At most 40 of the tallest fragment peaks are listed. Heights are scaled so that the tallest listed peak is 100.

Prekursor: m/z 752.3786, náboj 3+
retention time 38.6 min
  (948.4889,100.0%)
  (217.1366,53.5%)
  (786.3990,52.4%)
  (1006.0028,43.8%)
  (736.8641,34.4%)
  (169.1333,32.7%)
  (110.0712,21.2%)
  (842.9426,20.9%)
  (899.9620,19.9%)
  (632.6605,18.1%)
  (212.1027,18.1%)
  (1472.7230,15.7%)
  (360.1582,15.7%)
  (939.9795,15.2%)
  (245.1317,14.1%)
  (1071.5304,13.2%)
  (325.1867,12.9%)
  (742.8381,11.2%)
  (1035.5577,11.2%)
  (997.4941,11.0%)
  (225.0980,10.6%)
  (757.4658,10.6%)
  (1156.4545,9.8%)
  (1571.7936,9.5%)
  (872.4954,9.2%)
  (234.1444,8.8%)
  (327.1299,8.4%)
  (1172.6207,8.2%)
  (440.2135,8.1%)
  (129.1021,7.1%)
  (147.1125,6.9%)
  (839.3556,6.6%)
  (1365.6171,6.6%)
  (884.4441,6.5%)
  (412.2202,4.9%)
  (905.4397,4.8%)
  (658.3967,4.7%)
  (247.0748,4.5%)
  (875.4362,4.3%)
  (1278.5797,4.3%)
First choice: IMDPNIVGNEHYDVARGVQK
Confidence: 99%
Mods: none | Formula: C97H155N29O31S | Theoretical neutral mass: 2254.1165 Da | Precursor error: -1.1 ppm | Matched intensity: 85% | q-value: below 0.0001 | From protein: ATP synthase F(1) complex catalytic subunit beta, mitochondrial (Atp5f1b, P56480) | Species: Mus musculus
Identified fragments: 147.11 [y1] | 658.40 [y6] | 757.47 [y7] | 872.50 [y8] | 1035.56 [y9] | 1172.62 [y10] | 1472.72 [y13] | 736.86 [y13(2+)] | 1571.79 [y14] | 786.40 [y14(2+)] | 842.94 [y15(2+)] | 899.96 [y16(2+)] | 948.49 [y17(2+)] | 632.66 [y17(3+)] | 1006.00 [y18(2+)] | 1071.53 [y19(2+)] | 245.13 [b2] | 360.16 [b3] | 129.10 [y1-H2O] | 939.98 [y17-NH3(2+)] | 997.49 [y18-NH3(2+)] | 1365.62 [b12-H2O] | 217.14 [a2] | 212.10 [PN internal] | 247.07 [MD internal] | 325.19 [PNI internal] | 327.13 [DPN internal] | 440.21 [DPNI internal] | 110.07 [imm H]

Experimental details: Species listed for the study: Homo sapiens and Mus musculus. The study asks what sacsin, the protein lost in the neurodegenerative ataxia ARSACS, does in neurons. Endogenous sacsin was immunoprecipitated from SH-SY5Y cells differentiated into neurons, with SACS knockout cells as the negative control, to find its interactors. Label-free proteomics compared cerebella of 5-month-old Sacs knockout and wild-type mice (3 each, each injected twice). Conditions of this sample: strain: C57BL/6; material: cerebellum; genotype: Sacs knockout; extract: whole tissue lysate (8 M urea); method: Orbitrap Exploris 480. Cleaved with trypsin. Peptides were fragmented with HCD.